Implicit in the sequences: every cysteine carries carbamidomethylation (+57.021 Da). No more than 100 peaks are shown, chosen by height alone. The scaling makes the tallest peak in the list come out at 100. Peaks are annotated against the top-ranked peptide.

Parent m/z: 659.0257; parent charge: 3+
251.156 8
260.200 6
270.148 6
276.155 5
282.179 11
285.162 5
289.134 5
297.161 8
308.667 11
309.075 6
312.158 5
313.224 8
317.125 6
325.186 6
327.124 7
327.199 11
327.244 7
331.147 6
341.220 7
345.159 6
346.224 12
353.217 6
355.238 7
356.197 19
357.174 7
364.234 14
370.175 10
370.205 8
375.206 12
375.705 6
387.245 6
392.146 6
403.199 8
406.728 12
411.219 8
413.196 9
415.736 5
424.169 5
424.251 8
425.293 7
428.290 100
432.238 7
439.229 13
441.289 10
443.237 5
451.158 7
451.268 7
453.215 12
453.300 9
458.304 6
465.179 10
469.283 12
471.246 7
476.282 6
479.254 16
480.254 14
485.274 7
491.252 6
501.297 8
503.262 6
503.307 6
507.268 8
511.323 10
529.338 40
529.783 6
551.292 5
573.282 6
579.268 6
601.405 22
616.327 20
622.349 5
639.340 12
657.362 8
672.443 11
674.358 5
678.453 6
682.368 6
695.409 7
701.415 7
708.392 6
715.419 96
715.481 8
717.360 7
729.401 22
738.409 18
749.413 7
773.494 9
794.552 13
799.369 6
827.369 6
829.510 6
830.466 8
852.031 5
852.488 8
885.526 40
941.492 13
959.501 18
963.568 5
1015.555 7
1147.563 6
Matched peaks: 260.200 (y2 +LK); 428.290 (y4 +PA); 529.338 (y5 +T); 715.419 (y6 +W); 885.526 (y8 +GI); 251.156 (b2 +HL); 364.234 (b3 +L); 501.297 (b4 +H); 616.327 (b5 +D); 308.667 (b5^2); 729.401 (b6 +L); 830.466 (b7 +T); 415.736 (b7^2); 959.501 (b8 +E); 1147.563 (b10 +MG); 313.224 (y3-18); 511.323 (y5-18); 346.224 (b3-18); 356.197 (b6-18^2); 406.728 (b7-18^2); 941.492 (b8-18); 471.246 (b8-18^2); 701.415 (a6); 270.148 (internal-TPA)
Peptide call: HLLHDLTEMGIWTPALK (99%)
Mods: none | Formula: C91H143N23O24S | Mass error: +7.9 ppm | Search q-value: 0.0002 | Protein: Ribonucleoside-diphosphate reductase (LOC123407082, A0A8I6Z1T7) | Location: 659-675 | Measured neutral mass: 1974.055 Da | Order not fixed by the main ion series: H1-L2, P14-A15, L16-K17

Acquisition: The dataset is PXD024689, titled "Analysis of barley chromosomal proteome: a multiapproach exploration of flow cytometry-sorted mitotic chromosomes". This sample is of Hordeum vulgare origin. The sample: strain: Morex. Digestion: trypsin. Acquisition was done on maXis.